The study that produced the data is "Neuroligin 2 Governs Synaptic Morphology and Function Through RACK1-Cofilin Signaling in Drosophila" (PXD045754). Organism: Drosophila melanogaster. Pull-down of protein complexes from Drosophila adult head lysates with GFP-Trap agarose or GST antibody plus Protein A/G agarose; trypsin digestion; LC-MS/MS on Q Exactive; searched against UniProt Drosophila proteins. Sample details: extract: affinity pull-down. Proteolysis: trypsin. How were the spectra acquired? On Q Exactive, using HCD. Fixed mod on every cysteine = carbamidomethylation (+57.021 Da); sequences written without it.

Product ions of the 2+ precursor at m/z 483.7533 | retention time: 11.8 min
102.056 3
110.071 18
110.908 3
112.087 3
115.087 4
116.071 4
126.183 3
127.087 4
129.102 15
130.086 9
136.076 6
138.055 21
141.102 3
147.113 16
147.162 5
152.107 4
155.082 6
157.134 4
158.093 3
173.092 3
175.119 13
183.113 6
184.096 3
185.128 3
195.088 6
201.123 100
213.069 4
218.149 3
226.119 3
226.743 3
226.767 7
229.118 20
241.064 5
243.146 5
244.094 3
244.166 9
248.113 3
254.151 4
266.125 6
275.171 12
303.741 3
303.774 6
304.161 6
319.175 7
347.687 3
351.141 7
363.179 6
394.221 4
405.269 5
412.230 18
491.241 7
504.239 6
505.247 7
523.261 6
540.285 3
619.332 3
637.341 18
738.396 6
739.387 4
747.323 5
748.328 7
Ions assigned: y1 147.11 | y2 218.15 | y3 275.17 | y4 412.23 | y5 540.29 | y6 637.34 | y6++ 319.18 | y7 738.40 | b2 229.12 | y1-H2O 129.10 | y1-NH3 130.09 | y4-H2O 394.22 | y5-NH3 523.26 | a2 201.12 | internal HG 195.09 | internal PQ 226.12 | internal QH 266.13 | internal PQH 363.18 | imm H 110.07
ID: DLTPQHGAK (very strong, 99%)
Mods: none
Monoisotopic mass: 965.4930 Da
Mass error: -1.0 ppm
Backbone bonds with an ion: 7 of 8
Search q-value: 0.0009
Taxon: Drosophila melanogaster